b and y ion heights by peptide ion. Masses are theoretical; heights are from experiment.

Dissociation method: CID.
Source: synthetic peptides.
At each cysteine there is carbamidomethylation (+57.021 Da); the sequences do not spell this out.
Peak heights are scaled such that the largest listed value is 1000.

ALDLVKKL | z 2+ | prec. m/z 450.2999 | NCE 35
    715.471; 1000 (y6)
    358.239; 650 (y6^2)
    384.753; 580 (b7^2)
    300.155; 440 (b3)
    414.781; 430 (y7^2)
    185.128; 350 (b2)
    768.498; 330 (b7)
    487.360; 320 (y4)
    600.444; 320 (y5)
    413.239; 250 (b4)
    388.292; 220 (y3)
    260.197; 200 (y2)
    512.308; 190 (b5)
    300.726; 80 (y5^2)
    132.102; 70 (y1)
    640.403; 60 (b6)
    244.184; 20 (y4^2)
    320.705; 20 (b6^2)
    828.555; 10 (y7)

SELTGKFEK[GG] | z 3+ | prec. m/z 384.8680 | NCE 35
    468.761; 1000 (y7^2)
    217.082; 400 (b2)
    412.219; 380 (y6^2)
    361.695; 140 (y5^2)
    330.166; 80 (b3)
    722.383; 70 (y5)
    261.156; 60 (y1)
    431.214; 40 (b4)
    269.137; 20 (y3^2)
    446.724; 20 (b8^2)
    537.267; 20 (y3)
    823.431; 20 (y6)
    333.184; 10 (y4^2)
    533.282; 10 (y8^2)

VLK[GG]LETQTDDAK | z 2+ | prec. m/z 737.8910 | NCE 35
    631.815; 1000 (y10^2)
    1020.484; 690 (y9)
    455.298; 400 (b3)
    907.400; 390 (y8)
    778.358; 290 (y7)
    688.357; 180 (y11^2)
    697.424; 180 (b5)
    568.382; 170 (b4)
    549.251; 130 (y5)
    1257.632; 110 (b10)
    677.310; 100 (y6)
    926.531; 90 (b7)
    1262.622; 80 (y10)
    1142.605; 60 (b9)
    333.177; 50 (y3)
    448.204; 50 (y4)
    1328.669; 50 (b11)
    664.838; 40 (b11^2)
    798.472; 40 (b6)
    1027.578; 40 (b8)
    218.150; 30 (y2)
    629.320; 20 (b10^2)
    454.204; 10 (y8^2)
    514.293; 10 (b8^2)

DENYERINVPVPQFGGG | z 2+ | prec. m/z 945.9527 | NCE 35
    1133.522; 1000 (b9)
    758.383; 800 (y8)
    1329.643; 750 (b11)
    562.262; 630 (y6)
    851.415; 140 (b14^2)
    920.411; 100 (b7)
    1034.454; 100 (b8)
    857.452; 90 (y9)
    879.926; 60 (b15^2)
    908.437; 50 (b16^2)
    971.495; 50 (y10)
    807.327; 30 (b6)
    1084.579; 30 (y11)
    1240.680; 30 (y12)
    1554.755; 30 (b13)
    823.918; 20 (y15^2)
    888.439; 20 (y16^2)
    337.151; 10 (y4)
    777.881; 10 (b13^2)
    1230.575; 10 (b10)
    1369.722; 10 (y13)

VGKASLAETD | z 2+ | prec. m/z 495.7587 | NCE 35
    756.425; 1000 (b8)
    429.240; 960 (b9^2)
    235.092; 620 (y2)
    627.382; 530 (b7)
    556.345; 410 (b6)
    857.473; 150 (b9)
    364.135; 140 (y3)
    443.261; 140 (b5)
    435.172; 130 (y4)
    548.256; 100 (y5)
    891.442; 100 (y9)
    285.192; 90 (b3)
    446.225; 90 (y9^2)
    706.325; 90 (y7)
    378.716; 70 (b8^2)
    834.420; 70 (y8)
    356.229; 60 (b4)
    635.288; 60 (y6)
    417.714; 50 (y8^2)
    157.097; 20 (b2)
    314.195; 20 (b7^2)

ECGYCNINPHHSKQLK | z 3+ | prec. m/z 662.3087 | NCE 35
    738.380; 1000 (y12^2)
    848.423; 694 (y14^2)
    544.802; 553 (y9^2)
    487.780; 365 (y8^2)
    601.344; 247 (y10^2)
    819.912; 153 (y13^2)
    439.254; 141 (y7^2)
    919.907; 94 (b15^2)
    623.242; 71 (b10^2)
    974.553; 71 (y8)
    603.382; 59 (y5)
    740.441; 59 (y6)
    516.350; 47 (y4)
    290.081; 35 (b2)
    370.724; 35 (y6^2)
    510.165; 35 (b4)
    799.335; 35 (b13^2)
    863.365; 35 (b14^2)
    928.438; 35 (y15^2)
    347.102; 24 (b3)
    658.365; 24 (y11^2)
    784.239; 24 (b6)
    877.500; 24 (y7)
    897.323; 24 (b7)
    1088.596; 24 (y9)
    302.195; 12 (y5^2)
    388.255; 12 (y3)
    735.288; 12 (b12^2)